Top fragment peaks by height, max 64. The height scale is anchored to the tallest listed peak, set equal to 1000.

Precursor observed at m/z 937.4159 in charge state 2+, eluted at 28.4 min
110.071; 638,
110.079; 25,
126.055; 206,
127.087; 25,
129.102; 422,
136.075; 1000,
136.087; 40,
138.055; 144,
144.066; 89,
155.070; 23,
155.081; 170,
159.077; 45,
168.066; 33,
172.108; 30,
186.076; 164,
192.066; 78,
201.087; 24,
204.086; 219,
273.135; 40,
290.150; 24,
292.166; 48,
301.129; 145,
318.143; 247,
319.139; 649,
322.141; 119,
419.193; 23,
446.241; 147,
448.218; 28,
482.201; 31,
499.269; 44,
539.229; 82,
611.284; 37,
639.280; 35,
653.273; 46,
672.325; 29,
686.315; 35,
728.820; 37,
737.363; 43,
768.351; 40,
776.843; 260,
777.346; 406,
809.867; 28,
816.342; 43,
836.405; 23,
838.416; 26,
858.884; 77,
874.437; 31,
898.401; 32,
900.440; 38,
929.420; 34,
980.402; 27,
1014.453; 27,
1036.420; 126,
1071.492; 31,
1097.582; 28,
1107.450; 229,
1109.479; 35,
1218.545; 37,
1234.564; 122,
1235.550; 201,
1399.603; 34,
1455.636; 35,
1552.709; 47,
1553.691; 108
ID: TGYPGYKAGYYNGYHY (very high)
Mods: none; Chemical formula: C90H112N20O25; Theoretical neutral mass: 1872.8107 Da; Mass error: +3.5 ppm; Matched intensity: 67%; Backbone bonds with an ion: 12 of 15; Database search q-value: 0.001; From protein: Prisilkin-39-like (LOC103518540, A0A1S3DIT0); Residues: 152-167
Annotation:
  319.139 y2
  482.201 y3
  539.229 y4
  653.273 y5
  816.342 y6
  1036.420 y8
  1107.450 y9
  1235.550 y10
  1455.636 y12
  1552.709 y13
  776.843 y13(2+)
  159.077 b2
  322.141 b3
  419.193 b4
  639.280 b6
  838.416 b8
  448.218 b9(2+)
  611.284 b11(2+)
  301.129 y2-H2O
  1218.545 y10-NH3
  127.087 internal PG-CO
  155.081 internal PG
  292.166 internal YK
  318.143 internal GYP
  446.241 internal PGYK
  110.071 imm. H
  136.075 imm. Y
  777.346 y13(2+) M+1

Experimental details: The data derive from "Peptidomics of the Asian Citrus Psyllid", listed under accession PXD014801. The sample was sourced from Diaphorina citri. The study develops methods to extract endogenous peptides from the Asian citrus psyllid, the insect vector of the bacteria causing Huanglongbing, and describes its native peptidome with a focus on candidate neuropeptides. Phenol, chloroform/methanol and TCA/acetone extraction methods were compared. These are peptides measured without any protease digest. Acquired on Orbitrap Fusion Lumos.